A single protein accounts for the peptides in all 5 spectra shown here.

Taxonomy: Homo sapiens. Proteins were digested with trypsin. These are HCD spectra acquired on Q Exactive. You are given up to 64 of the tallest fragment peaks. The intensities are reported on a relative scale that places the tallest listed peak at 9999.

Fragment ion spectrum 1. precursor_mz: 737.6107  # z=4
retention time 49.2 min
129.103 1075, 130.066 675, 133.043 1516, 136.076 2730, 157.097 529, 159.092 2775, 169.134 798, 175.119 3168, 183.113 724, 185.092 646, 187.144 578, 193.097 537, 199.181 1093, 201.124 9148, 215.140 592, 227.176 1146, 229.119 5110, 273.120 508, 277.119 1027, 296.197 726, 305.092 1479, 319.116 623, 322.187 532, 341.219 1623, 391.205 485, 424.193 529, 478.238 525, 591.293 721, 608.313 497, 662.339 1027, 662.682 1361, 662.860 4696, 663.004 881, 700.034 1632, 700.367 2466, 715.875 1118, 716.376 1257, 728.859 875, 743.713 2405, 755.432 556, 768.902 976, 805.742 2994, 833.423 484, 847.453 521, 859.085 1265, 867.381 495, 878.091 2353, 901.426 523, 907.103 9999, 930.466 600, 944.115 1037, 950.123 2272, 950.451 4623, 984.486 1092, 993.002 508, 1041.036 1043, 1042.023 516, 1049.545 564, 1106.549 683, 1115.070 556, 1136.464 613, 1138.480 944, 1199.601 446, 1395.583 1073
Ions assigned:
m/z 175.12: y_1
m/z 662.86: y_10(2+)
m/z 768.90: y_12(2+)
m/z 993.00: y_15(2+)
m/z 662.34: y_15(3+)
m/z 1049.55: y_16(2+)
m/z 700.03: y_16(3+)
m/z 1115.07: y_17(2+)
m/z 743.71: y_17(3+)
m/z 805.74: y_18(3+)
m/z 859.09: y_19(3+)
m/z 878.09: y_20(3+)
m/z 907.10: y_21(3+)
m/z 950.12: y_22(3+)
m/z 229.12: b_2
m/z 984.49: y_15-17(2+)
m/z 1041.04: y_16-17(2+)
m/z 1106.55: y_17-17(2+)
m/z 1199.60: y_18-17(2+)
m/z 201.12: a_2
m/z 199.18: int. LL-28
m/z 227.18: int. LL
m/z 305.09: int. SGC[Carbamidomethyl]
m/z 133.04: C(cam) immonium
m/z 136.08: Y immonium
m/z 159.09: W immonium
m/z 700.37: y_16(3+) M+1
m/z 950.45: y_22(3+) M+1
Hits: {"VESGC[Carbamidomethyl]WMLYERPN[Deamidated]YQGQQYLLRR": "probable"}

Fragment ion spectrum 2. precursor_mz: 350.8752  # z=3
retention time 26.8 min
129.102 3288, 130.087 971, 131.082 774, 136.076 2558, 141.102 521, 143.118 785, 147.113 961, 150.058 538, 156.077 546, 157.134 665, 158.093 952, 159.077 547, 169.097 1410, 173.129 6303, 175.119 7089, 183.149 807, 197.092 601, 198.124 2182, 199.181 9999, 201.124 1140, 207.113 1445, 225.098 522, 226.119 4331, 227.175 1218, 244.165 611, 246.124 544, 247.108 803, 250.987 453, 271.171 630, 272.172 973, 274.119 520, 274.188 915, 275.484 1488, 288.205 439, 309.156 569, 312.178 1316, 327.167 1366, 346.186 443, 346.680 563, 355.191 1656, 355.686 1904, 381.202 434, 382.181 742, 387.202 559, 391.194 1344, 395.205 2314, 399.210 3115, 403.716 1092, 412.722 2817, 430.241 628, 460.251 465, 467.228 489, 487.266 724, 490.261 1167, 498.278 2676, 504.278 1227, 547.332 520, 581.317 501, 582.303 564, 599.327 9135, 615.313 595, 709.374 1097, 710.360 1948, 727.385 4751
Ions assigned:
m/z 175.12: y_1
m/z 312.18: y_2
m/z 399.21: y_3
m/z 498.28: y_4
m/z 599.33: y_5
m/z 727.39: y_6
m/z 412.72: y_7(2+)
m/z 275.48: y_7(3+)
m/z 227.18: b_2
m/z 158.09: y_1-17
m/z 381.20: y_3-18
m/z 382.18: y_3-17
m/z 581.32: y_5-18
m/z 582.30: y_5-17
m/z 709.37: y_6-18
m/z 710.36: y_6-17
m/z 355.19: y_6-18(2+)
m/z 355.69: y_6-17(2+)
m/z 403.72: y_7-18(2+)
m/z 430.24: b_8-17(2+)
m/z 199.18: a_2
m/z 173.13: int. TV-28
m/z 198.12: int. PQ-28
m/z 201.12: int. TV
m/z 225.10: int. SH
m/z 226.12: int. PQ
m/z 309.16: int. PQT-18
m/z 327.17: int. PQT
Hits: {"LIPQTVSHR": "confident"}

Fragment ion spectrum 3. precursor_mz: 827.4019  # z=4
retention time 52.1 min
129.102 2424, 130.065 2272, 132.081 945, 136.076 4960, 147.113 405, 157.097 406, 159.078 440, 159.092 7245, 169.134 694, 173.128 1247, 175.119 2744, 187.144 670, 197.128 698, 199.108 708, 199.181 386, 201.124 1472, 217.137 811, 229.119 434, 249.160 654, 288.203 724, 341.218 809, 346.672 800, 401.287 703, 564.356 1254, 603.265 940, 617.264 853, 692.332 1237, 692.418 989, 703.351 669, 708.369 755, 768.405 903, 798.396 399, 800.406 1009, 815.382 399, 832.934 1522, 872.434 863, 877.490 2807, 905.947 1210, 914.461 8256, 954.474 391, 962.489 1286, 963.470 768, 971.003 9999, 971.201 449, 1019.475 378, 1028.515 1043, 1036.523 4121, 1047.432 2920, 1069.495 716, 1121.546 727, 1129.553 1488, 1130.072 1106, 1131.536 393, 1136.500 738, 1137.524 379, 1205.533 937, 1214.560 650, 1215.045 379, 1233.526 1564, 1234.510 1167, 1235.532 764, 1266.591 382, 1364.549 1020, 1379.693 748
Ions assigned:
m/z 175.12: y_1
m/z 288.20: y_2
m/z 401.29: y_3
m/z 564.36: y_4
m/z 692.42: y_5
m/z 877.49: y_7
m/z 1379.69: y_11
m/z 768.41: y_12(2+)
m/z 832.93: y_13(2+)
m/z 914.46: y_14(2+)
m/z 971.00: y_15(2+)
m/z 1036.52: y_16(2+)
m/z 1129.55: y_17(2+)
m/z 1235.53: b_11
m/z 905.95: y_14-17(2+)
m/z 962.49: y_15-17(2+)
m/z 173.13: int. SI-28
m/z 201.12: int. SI
m/z 229.12: int. VE
m/z 136.08: Y immonium
m/z 159.09: W immonium
Hits: {"CNSIRVESGCWMLYERPNYQGQQYLLR": "confident"}

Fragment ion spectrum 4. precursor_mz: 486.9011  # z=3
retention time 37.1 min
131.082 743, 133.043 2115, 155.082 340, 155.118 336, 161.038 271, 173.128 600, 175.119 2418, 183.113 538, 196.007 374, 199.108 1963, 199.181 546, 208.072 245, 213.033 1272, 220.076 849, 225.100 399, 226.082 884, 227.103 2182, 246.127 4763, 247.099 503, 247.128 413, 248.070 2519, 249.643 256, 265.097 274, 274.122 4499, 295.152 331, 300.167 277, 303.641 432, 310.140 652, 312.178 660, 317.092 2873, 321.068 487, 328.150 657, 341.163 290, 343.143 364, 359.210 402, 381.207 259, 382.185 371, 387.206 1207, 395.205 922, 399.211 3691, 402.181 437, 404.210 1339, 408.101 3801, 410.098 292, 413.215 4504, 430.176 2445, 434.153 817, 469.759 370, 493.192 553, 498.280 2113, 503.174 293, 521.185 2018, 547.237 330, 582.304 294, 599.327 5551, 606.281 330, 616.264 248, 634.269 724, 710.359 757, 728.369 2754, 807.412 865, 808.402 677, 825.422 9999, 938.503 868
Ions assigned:
m/z 175.12: y_1
m/z 312.18: y_2
m/z 399.21: y_3
m/z 498.28: y_4
m/z 249.64: y_4(2+)
m/z 599.33: y_5
m/z 300.17: y_5(2+)
m/z 728.37: y_6
m/z 825.42: y_7
m/z 413.22: y_7(2+)
m/z 938.50: y_8
m/z 469.76: y_8(2+)
m/z 248.07: b_2
m/z 408.10: b_3
m/z 521.19: b_4
m/z 634.27: b_5
m/z 295.15: y_2-17
m/z 382.19: y_3-17
m/z 582.30: y_5-17
m/z 710.36: y_6-18
m/z 807.41: y_7-18
m/z 808.40: y_7-17
m/z 404.21: y_7-18(2+)
m/z 503.17: b_4-18
m/z 616.26: b_5-18
m/z 220.08: a_2
m/z 493.19: a_4
m/z 199.11: int. PQ[Deamidated]-28
m/z 225.10: int. SH
m/z 227.10: int. PQ[Deamidated]
m/z 246.13: int. C[Carbamidomethyl]L-28
m/z 274.12: int. C[Carbamidomethyl]L
m/z 310.14: int. PQ[Deamidated]T-18
m/z 321.07: int. C[Carbamidomethyl]C[Carbamidomethyl]
m/z 328.15: int. PQ[Deamidated]T
m/z 387.21: int. C[Carbamidomethyl]LI
m/z 434.15: int. C[Carbamidomethyl]C[Carbamidomethyl]L
m/z 547.24: int. C[Carbamidomethyl]C[Carbamidomethyl]LI
m/z 133.04: C(cam) immonium
Hits: {"SC[Carbamidomethyl]C[Carbamidomethyl]LIPQ[Deamidated]TVSHR": "confident"}

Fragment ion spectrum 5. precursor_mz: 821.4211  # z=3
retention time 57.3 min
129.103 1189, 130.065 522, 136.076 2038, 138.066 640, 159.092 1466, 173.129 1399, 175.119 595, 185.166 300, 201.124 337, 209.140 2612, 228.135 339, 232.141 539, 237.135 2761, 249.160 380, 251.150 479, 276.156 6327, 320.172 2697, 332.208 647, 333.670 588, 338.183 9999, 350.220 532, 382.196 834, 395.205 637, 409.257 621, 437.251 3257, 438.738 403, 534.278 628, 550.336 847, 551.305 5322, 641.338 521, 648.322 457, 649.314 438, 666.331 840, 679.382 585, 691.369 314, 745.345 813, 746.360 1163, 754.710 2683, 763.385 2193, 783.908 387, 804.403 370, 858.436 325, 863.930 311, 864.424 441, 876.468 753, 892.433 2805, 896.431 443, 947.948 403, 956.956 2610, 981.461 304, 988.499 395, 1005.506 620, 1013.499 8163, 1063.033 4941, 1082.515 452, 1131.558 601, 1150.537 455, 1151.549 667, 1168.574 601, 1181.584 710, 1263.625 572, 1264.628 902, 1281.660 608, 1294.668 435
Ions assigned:
m/z 175.12: y_1
m/z 232.14: y_2
m/z 551.31: y_4
m/z 276.16: y_4(2+)
m/z 666.33: y_5
m/z 333.67: y_5(2+)
m/z 763.39: y_6
m/z 382.20: y_6(2+)
m/z 876.47: y_7
m/z 438.74: y_7(2+)
m/z 1005.51: y_8
m/z 1168.57: y_9
m/z 1281.66: y_10
m/z 641.34: y_10(2+)
m/z 783.91: y_12(2+)
m/z 863.93: y_13(2+)
m/z 892.43: y_14(2+)
m/z 956.96: y_15(2+)
m/z 1013.50: y_16(2+)
m/z 1063.03: y_17(2+)
m/z 1131.56: y_18(2+)
m/z 754.71: y_18(3+)
m/z 201.12: b_2
m/z 338.18: b_3
m/z 437.25: b_4
m/z 550.34: b_5
m/z 679.38: b_6
m/z 896.43: b_8
m/z 1082.52: b_9
m/z 1181.58: b_10
m/z 1294.67: b_11
m/z 534.28: y_4-17
m/z 746.36: y_6-17
m/z 1151.55: y_9-17
m/z 1264.63: y_10-17
m/z 320.17: b_3-18
m/z 173.13: a_2
m/z 409.26: a_4
m/z 209.14: int. HV-28
m/z 237.14: int. HV
m/z 251.15: int. LH
m/z 350.22: int. LHV
m/z 136.08: Y immonium
m/z 159.09: W immonium
m/z 864.42: y_13(2+) M+1
Hits: {"SLHVLEGC[Carbamidomethyl]WVLYELPN[Deamidated]YRGR": "confident"}

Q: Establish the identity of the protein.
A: Gamma-crystallin C (CRYGC, P07315).

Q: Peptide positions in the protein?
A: CNSIRVESGCWMLYERPNYQGQQYLLR (33-59), VESGCWMLYERPNYQGQQYLLRR (38-60), SCCLIPQTVSHR (78-89), LIPQTVSHR (81-89), SLHVLEGCWVLYELPNYRGR (123-142).

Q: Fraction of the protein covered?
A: covered=60; length=174 residues; coverage=34%